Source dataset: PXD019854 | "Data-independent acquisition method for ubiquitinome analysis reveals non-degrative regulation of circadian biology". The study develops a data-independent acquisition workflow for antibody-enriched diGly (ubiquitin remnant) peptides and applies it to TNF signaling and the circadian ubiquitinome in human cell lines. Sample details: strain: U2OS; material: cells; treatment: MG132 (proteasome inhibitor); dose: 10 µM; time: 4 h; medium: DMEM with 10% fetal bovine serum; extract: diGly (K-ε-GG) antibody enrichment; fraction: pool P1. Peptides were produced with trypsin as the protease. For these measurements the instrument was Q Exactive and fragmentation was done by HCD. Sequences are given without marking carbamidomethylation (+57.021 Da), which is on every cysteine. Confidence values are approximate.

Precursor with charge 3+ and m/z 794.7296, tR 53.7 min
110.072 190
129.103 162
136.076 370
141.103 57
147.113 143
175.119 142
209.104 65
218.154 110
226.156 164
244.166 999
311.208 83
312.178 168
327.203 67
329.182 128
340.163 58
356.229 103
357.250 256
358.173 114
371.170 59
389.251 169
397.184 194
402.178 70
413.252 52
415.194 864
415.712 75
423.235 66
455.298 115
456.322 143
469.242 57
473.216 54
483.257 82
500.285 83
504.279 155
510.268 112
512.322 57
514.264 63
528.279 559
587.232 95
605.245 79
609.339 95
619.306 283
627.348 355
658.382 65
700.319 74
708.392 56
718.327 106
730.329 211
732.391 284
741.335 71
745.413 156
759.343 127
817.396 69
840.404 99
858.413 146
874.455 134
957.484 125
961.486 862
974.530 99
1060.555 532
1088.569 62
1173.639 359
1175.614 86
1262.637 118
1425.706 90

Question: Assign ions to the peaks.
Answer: [(175.12, "y1 +R"), (389.25, "y3 +TI"), (504.28, "y4 +D"), (619.31, "y5 +D"), (732.39, "y6 +I"), (974.53, "y7 +K[GG]"), (1088.57, "y8 +N"), (1175.61, "y9 +S"), (1262.64, "y10 +S"), (1425.71, "y11 +Y"), (402.18, "b3 +YTH"), (473.22, "b4 +A"), (759.34, "b7 +ANT"), (858.41, "b8 +V"), (957.48, "b9 +V"), (741.34, "b7-H2O"), (371.17, "b7-H2O^2+"), (840.40, "b8-H2O"), (358.17, "int AANT"), (110.07, "imm. H"), (136.08, "imm. Y")]

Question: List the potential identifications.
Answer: YTHAANTVVYSSNK[GG]IDDTIR
ID confidence: secure

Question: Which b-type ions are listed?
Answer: b3, b4, b7, b8 and b9.

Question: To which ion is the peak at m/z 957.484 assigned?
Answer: The peak at m/z 957.484 belongs to b9, i.e. the first 9 residues (YTHAANTVV), charge 1+.

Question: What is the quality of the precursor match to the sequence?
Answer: The error is +2.4 ppm, given a calculated m/z of 794.7277.

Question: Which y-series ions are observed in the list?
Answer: y1, y3, y4, y5, y6, y7, y8, y9, y10 and y11.